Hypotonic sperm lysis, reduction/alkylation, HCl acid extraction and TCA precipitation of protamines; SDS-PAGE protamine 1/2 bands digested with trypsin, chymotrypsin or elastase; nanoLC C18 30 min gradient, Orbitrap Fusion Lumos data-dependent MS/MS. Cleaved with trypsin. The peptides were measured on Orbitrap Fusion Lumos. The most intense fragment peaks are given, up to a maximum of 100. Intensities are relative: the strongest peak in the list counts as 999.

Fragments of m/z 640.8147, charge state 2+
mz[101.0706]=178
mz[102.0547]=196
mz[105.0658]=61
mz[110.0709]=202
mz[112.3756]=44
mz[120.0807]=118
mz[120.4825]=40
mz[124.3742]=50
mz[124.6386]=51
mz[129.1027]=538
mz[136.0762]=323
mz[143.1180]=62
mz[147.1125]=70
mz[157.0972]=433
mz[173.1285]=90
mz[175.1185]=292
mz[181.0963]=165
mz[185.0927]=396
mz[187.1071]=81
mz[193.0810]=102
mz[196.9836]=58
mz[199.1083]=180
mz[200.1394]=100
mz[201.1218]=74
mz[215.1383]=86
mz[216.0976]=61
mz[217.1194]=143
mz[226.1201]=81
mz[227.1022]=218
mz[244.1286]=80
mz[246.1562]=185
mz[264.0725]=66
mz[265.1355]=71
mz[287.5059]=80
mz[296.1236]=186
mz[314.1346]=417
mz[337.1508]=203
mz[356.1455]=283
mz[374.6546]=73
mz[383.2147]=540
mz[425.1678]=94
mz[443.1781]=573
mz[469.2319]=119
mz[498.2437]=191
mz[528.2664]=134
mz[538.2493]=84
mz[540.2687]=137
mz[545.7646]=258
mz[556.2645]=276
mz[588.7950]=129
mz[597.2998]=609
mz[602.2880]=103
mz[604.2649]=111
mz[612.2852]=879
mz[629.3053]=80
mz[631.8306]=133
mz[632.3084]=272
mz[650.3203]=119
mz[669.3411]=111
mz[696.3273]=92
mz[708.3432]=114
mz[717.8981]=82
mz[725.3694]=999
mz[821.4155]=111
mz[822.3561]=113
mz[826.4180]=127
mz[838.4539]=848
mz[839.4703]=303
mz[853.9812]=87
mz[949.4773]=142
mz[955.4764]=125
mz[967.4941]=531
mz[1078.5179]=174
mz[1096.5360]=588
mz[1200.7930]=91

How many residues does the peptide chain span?
Residues: 11.

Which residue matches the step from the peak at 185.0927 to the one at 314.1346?
The spacing of 129.0419 matches glutamate (E), whose residue mass is 129.0426.

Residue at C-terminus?
Arginine, i.e. R.

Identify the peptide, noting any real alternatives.
SPEELLNDHAR (prob. 0.99)

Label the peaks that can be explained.
725.3694,y6
612.2852,y5
838.4539,y7
597.2998,y10^2
1096.5360,y9
443.1781,b4
383.2147,y3
967.4941,y8
157.0972,a2
314.1346,b3
185.0927,b2
175.1185,y1
356.1455,internal-PEE
556.2645,b5
632.3084,precursor-NH3^2
227.1022,internal-PE
110.0709,imm(H)
102.0547,imm(E)
498.2437,y4
296.1236,b3-H2O
246.1562,y2
199.1083,internal-PE-CO
949.4773,y8-H2O
528.2664,a5
469.2319,internal-PEEL
708.3432,y6-NH3
669.3411,b6
425.1678,b4-H2O
538.2493,b5-H2O

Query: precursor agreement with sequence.
The m/z should be 640.8151 in theory, so the error is -0.6 ppm.